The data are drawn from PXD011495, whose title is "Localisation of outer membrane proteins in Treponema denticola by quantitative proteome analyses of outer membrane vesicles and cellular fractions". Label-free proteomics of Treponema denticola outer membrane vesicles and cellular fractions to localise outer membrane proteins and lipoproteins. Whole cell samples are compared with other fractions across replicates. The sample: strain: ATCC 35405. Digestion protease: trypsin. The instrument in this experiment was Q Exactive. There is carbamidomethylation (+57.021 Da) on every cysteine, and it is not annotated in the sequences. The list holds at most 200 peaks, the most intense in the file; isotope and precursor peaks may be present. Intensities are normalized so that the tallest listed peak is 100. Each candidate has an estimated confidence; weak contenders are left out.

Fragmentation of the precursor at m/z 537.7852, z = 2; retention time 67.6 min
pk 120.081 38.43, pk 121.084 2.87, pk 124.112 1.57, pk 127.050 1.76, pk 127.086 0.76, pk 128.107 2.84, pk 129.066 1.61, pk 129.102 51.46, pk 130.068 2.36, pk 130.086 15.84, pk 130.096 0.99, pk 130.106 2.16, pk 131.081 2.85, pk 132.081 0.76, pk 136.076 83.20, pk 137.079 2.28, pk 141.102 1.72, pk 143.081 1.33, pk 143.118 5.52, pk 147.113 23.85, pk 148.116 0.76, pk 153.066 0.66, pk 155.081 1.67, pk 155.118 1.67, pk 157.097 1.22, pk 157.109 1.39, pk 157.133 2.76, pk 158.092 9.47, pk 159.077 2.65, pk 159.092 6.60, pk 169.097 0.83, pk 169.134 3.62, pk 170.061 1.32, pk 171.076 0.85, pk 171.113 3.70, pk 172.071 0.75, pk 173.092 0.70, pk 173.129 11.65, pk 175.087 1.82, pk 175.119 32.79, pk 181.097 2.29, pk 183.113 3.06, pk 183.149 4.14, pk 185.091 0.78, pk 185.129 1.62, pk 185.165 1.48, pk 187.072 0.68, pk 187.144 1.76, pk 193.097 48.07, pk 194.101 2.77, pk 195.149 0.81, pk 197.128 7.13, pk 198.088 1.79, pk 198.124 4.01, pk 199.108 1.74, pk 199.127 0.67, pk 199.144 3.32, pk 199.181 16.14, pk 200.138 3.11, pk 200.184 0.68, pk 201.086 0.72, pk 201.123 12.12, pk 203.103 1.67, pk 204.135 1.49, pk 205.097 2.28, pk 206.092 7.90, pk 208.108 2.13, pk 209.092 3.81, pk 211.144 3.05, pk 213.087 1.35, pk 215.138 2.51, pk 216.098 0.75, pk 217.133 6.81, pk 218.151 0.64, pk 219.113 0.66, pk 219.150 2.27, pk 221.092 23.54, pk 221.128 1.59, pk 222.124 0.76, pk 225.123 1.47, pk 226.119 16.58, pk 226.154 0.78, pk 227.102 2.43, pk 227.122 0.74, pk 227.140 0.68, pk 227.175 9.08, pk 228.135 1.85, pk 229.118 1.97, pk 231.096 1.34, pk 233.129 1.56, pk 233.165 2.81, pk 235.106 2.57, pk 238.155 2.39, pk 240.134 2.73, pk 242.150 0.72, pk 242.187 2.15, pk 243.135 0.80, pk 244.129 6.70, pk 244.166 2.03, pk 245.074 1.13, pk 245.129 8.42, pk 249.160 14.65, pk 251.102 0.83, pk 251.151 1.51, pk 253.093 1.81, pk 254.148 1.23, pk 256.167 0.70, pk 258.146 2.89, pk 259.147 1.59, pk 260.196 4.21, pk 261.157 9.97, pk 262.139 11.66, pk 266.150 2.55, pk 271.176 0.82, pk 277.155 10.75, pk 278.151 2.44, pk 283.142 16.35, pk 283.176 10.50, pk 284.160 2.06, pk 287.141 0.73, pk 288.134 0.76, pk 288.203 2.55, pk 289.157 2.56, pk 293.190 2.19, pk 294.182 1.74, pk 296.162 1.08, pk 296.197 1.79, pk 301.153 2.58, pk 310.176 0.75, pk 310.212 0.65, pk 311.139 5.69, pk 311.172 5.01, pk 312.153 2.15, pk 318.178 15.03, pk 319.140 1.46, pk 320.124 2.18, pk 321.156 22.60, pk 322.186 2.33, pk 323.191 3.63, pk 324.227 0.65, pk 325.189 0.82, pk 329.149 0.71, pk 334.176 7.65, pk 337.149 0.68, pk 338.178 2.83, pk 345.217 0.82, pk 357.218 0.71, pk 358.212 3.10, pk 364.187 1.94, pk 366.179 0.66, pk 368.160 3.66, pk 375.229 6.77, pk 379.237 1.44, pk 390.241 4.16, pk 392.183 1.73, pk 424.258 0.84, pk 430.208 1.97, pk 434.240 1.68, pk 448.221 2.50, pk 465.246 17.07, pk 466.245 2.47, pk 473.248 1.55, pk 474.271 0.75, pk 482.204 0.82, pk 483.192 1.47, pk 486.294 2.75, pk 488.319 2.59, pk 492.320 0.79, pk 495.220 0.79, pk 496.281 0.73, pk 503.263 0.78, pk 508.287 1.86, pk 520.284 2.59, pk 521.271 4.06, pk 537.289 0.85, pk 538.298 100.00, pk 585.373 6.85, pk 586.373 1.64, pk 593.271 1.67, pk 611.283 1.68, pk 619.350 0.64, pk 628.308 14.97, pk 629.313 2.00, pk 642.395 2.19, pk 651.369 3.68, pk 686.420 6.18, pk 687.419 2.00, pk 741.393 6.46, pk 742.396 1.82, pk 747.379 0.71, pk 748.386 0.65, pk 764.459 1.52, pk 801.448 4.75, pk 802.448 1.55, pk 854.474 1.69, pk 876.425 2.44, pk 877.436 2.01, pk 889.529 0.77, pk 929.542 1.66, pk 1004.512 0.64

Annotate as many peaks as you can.
120.081 = imm(F) | 121.084 = imm(F) M+1 | 129.102 = y1-H2O | 130.086 = y1-NH3 | 136.076 = imm(Y) | 137.079 = imm(Y) M+1 | 147.113 = y1 | 148.116 = y1 M+1 | 193.097 = a2 | 194.101 = a2 M+1 | 221.092 = b2 | 233.129 = y4++ | 244.129 = y2-NH3 | 261.157 = y2 | 301.153 = y3-NH3 | 318.178 = y3 | 319.140 = internal-FGN | 334.176 = b3 | 368.160 = internal-YFG | 390.241 = internal-YLI | 448.221 = y4-NH3 | 465.246 = y4 | 466.245 = y4 M+1 | 482.204 = internal-YFGN | 611.283 = y5-NH3 | 628.308 = y5 | 629.313 = y5 M+1 | 741.393 = y6 | 742.396 = y6 M+1 | 854.474 = y7

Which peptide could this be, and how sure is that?
GYLIYFGNK, 99%

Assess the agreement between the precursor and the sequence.
Calculation gives m/z 537.7846, hence an error of +1.2 ppm.

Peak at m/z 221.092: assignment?
The peak at m/z 221.092 belongs to b2, i.e. the first 2 residues (GY), charge 1+.

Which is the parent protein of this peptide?
Fibronectin type III domain protein (TDE_0446, Q73QJ7), residues 424 to 432.

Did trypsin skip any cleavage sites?
Zero.